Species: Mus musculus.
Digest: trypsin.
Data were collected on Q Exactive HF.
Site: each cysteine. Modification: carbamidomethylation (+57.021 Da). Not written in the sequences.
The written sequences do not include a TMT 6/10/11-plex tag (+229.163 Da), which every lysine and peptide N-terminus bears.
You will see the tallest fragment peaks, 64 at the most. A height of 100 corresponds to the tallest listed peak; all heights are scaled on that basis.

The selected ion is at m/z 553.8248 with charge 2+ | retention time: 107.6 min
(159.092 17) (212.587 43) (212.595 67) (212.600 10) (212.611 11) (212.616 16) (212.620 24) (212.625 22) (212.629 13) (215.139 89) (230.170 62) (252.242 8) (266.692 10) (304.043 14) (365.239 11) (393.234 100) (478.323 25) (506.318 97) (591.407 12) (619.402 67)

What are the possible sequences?
YIIWSPV
Reliability: highly likely

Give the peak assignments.
393.234 = b1; 506.318 = b2; 215.139 = y2; 619.402 = b3; 230.170 = cleaved tag; 478.323 = a2; 159.092 = imm. W; 591.407 = a3; 365.239 = a1

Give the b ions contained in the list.
b1, b2 and b3.

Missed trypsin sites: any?
Missed sites: 0.

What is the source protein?
Glutathione peroxidase 1 (Gpx1, P11352), residues 147 to 153.